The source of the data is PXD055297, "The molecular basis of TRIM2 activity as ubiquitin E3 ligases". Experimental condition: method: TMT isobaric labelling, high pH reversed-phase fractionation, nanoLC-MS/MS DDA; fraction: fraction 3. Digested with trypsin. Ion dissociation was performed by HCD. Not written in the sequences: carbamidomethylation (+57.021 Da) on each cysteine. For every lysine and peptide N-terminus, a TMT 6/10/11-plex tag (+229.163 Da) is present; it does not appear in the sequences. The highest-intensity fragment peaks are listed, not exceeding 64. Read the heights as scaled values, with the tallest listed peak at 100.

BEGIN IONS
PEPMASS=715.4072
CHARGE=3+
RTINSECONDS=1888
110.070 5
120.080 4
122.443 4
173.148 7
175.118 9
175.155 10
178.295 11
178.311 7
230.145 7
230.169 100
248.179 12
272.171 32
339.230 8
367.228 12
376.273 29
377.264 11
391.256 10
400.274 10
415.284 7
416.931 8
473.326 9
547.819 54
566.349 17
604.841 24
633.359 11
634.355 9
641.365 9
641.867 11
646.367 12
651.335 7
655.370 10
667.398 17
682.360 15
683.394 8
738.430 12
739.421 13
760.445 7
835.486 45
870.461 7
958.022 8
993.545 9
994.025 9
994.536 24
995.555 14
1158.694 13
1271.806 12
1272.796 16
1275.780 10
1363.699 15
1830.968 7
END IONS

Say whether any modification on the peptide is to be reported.
Yes. Reportable: oxidation to kynurenine on W12.

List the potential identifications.
HGKPTDNTPATW[Trp->Kynurenin]K [90%]

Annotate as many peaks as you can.
110.070 is imm(H), 230.169 is tag ion, 339.230 is a1, 367.228 is b1, 376.273 is y1, 391.256 is b3^2+, 415.284 is int. GK, 547.819 is b6^2+, 566.349 is y2, 604.841 is b7^2+, 655.370 is b8^2+, 667.398 is y3, 682.360 is y10^2+, 738.430 is y4, 835.486 is y5, 1363.699 is y10

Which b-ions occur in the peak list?
b1, b3, b6, b7 and b8.

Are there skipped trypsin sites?
Zero missed sites.